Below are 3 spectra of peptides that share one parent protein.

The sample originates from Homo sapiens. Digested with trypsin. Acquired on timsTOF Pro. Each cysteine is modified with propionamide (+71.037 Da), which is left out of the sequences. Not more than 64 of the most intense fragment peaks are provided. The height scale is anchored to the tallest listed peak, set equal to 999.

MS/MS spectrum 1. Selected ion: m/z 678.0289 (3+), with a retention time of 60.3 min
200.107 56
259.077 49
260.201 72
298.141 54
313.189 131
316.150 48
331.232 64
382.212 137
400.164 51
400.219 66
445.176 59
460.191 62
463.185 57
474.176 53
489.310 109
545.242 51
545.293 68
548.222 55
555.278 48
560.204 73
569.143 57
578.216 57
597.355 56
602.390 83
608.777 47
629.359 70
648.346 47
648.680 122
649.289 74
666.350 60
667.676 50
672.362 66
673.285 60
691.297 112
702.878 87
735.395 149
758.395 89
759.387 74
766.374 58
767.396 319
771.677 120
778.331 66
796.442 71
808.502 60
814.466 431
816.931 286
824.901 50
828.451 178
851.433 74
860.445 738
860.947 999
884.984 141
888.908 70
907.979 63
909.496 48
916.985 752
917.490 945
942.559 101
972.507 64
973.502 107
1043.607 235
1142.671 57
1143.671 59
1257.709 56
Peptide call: AQISVEM(+15.99)DVTKPDLSAALK
Est. probability: 99%
Identified fragments: 200.107 = b2 | 260.201 = y2 | 298.141 = int. SVE-H2O | 313.189 = b3 | 316.150 = int. SVE | 331.232 = y3 | 382.212 = b4-H2O | 400.219 = b4 | 463.185 = int. SVEM(+15.99) | 489.310 = y5 | 555.278 = int. PDLSAA | 602.390 = y6 | 629.359 = y12++ | 672.362 = p-NH3+++ | 702.878 = y13++ | 735.395 = y14-CH4SO++ | 758.395 = y14-H2O++ | 767.396 = y14++ | 796.442 = y8-H2O | 814.466 = y8 | 816.931 = y15++ | 828.451 = y16-CH4SO++ | 851.433 = b16++ | 860.445 = y16++ | 860.947 = y16++ M+1 | 884.984 = y17-CH4SO++ | 907.979 = y17-H2O++ | 916.985 = y17++ | 917.490 = y17++ M+1 | 942.559 = y9 | 972.507 = y18-NH3++ | 1043.607 = y10 | 1142.671 = y11 | 1143.671 = y11 M+1 | 1257.709 = y12

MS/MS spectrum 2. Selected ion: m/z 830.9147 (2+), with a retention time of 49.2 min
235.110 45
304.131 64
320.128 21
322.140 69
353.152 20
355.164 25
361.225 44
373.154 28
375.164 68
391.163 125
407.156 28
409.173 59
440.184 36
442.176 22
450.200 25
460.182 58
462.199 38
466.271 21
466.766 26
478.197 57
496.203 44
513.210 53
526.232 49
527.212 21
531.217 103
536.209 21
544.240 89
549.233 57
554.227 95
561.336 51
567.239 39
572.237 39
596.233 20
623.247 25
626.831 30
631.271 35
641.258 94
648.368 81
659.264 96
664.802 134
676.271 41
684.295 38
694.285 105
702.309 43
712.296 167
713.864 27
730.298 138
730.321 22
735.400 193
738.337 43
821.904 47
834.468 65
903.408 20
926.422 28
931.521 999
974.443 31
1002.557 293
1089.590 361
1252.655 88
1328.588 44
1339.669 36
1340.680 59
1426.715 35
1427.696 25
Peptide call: AYSSYSAPVSSSLSVR
Est. probability: 99%
Identified fragments: 235.110 = b2 | 304.131 = b3-H2O | 322.140 = b3 | 361.225 = y3 | 391.163 = b4-H2O | 409.173 = b4 | 466.271 = y9++ | 544.240 = a5 | 554.227 = b5-H2O | 561.336 = y5 | 572.237 = b5 | 626.831 = y12++ | 631.271 = a6 | 641.258 = b6-H2O | 648.368 = y6 | 659.264 = b6 | 702.309 = a7 | 712.296 = b7-H2O | 713.864 = y14++ | 730.298 = b7 | 735.400 = y7 | 821.904 = p-H2O++ | 834.468 = y8 | 926.422 = b9 | 931.521 = y9 | 1002.557 = y10 | 1089.590 = y11 | 1252.655 = y12 | 1426.715 = y14

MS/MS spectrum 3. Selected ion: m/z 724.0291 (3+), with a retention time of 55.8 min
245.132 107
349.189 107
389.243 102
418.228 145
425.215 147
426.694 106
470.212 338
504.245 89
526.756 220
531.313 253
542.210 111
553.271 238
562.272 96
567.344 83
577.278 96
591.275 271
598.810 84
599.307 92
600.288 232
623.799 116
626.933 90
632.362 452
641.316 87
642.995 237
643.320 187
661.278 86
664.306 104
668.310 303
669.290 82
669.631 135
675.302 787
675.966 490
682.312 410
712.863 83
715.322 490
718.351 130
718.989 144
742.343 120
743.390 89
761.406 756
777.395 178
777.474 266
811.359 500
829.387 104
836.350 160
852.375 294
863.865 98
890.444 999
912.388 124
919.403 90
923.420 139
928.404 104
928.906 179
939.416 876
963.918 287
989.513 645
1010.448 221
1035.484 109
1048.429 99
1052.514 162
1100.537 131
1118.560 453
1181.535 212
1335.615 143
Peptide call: TSHVQEEQIEVEETIEAAK
Est. probability: 99%
Identified fragments: 418.228 = y4 | 425.215 = b4 | 470.212 = b8++ | 526.756 = b9++ | 531.313 = y5 | 553.271 = b5 | 591.275 = b10++ | 632.362 = y6 | 664.306 = b6-H2O | 682.312 = b6 | 718.351 = p-NH3+++ | 743.390 = y7-H2O | 761.406 = y7 | 811.359 = b7 | 890.444 = y8 | 939.416 = b8 | 989.513 = y9 | 1035.484 = b9-NH3 | 1052.514 = b9 | 1100.537 = y10-H2O | 1118.560 = y10 | 1181.535 = b10

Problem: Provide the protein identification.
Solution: Neurofilament light polypeptide (NEFL, P07196).

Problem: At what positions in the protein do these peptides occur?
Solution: AYSSYSAPVSSSLSVR (39-54), AQISVEMDVTKPDLSAALK (241-259), TSHVQEEQIEVEETIEAAK (444-462).

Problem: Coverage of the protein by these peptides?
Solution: Residues covered: 54; residues in the protein: 543; coverage: 10%.